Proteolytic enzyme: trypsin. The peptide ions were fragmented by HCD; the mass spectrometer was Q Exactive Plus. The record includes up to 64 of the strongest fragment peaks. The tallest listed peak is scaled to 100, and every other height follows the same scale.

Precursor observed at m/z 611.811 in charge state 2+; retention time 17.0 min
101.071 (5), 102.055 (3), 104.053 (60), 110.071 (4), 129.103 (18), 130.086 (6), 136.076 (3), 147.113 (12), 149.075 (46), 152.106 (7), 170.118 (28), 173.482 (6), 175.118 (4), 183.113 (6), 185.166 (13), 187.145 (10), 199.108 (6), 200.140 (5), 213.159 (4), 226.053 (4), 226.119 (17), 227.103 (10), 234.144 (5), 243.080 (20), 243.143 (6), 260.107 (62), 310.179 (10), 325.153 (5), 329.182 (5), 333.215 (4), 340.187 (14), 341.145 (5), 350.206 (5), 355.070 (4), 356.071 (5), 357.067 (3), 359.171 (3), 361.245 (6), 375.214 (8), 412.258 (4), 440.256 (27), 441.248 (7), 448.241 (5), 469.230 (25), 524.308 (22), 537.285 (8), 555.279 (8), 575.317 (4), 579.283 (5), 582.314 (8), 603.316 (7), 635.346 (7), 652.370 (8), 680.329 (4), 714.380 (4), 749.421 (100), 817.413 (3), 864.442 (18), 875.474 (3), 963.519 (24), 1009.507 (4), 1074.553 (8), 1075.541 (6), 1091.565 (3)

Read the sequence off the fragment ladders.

The precursor ion (m/z 611.811, charge 2+) has a neutral mass of 1221.607 Da.

Starting from water plus a proton (19.018), the y series reads from the C-terminus:
y1 147.113: +128.095 = K
y2 310.179: +163.066 = Y
y? 524.308: +214.129 = maybe L/I + T; order not shown
y? 652.370: +128.062 = Q
y? 749.421: +97.051 = P
y? 864.442: +115.021 = D
y? 963.519: +99.077 = V
y? 1091.565: +128.046 = Q
Subtracting the last y ion from MH+: 131.05 = M

With a proton (1.007) as the starting point, the b ladder from the N-terminus reads:
b2 260.107: +259.100 = maybe C(+57.02) + V, or M + Q; order not shown
b3 359.171: +99.064 = V

Combined: MQVDPQ(214.129 Da)YK. These steps give only the mass of each gap.

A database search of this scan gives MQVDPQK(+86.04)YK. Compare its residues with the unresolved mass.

The gap of 214.129 is K(+86.04), calculated 214.132.
Peptide mass: 1221.606 Da (calculated).

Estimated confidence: 0.90
Identified fragments: y1 at 147.113, y2 at 310.179, y3 at 524.308, y4 at 652.370, y5 at 749.421, y5^2+ at 375.214, y6 at 864.442, y7 at 963.519, y8 at 1091.565, b2 at 260.107, b3 at 359.171, y1-18 at 129.103, y1-17 at 130.086, y4-17 at 635.346, y8-17 at 1074.553, y8-18^2+ at 537.285, b2-17 at 243.080, int. PQ at 226.119, int. DPQ at 341.145, int. DPQK(+86.04) at 555.279, int. PQK(+86.04)Y at 603.316, Q immonium at 101.071, M immonium at 104.053, Y immonium at 136.076